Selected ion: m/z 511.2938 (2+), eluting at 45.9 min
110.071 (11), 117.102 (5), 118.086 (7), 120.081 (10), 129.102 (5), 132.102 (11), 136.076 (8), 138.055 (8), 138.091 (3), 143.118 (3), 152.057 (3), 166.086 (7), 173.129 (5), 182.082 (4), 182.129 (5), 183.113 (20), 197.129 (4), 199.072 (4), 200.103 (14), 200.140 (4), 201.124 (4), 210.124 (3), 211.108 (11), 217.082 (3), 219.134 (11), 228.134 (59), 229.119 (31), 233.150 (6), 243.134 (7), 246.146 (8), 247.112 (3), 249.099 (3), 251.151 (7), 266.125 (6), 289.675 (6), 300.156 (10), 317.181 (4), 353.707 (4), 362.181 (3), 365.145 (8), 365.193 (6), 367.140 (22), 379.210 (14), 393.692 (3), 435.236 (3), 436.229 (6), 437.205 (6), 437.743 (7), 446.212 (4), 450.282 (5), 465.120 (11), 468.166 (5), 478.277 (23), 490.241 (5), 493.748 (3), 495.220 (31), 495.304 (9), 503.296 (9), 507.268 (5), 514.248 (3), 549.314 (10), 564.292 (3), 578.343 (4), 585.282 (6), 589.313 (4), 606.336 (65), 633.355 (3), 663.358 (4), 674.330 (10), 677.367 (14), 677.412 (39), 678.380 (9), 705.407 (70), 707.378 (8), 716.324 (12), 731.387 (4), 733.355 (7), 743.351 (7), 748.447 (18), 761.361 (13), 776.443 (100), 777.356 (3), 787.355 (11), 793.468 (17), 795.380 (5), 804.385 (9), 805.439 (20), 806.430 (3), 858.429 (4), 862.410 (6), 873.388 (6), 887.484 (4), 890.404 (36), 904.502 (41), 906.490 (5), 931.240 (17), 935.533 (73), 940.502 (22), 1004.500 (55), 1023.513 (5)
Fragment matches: 110.071 (H immonium), 118.086 (y1), 200.140 (a2), 210.124 (b2-H2O), 211.108 (b2-NH3), 228.134 (b2), 229.119 (y2-NH3), 246.146 (y2), 300.156 (y3-NH3), 317.181 (y3), 365.193 (int. HQV), 379.210 (int. QIH), 436.229 (int. HQVA), 450.282 (a4), 478.277 (b4), 507.268 (int. QIHQ), 578.343 (a5), 589.313 (b5-NH3), 606.336 (b5), 677.412 (a6), 705.407 (b6), 748.447 (a7), 776.443 (b7), 904.502 (b8)
Putative peptide: VQIHQVAQV, 99%
PTMs: none
Calculated mass: 1020.5716 Da
Share of listed intensity explained: 43%
Bonds covered: 6 of 8
Species: Homo sapiens
Neutral mass: 1020.573 Da

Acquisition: The sample was sourced from Homo sapiens. Digestion: none; peptides measured without protease treatment. Instrument of acquisition: Orbitrap Ascend.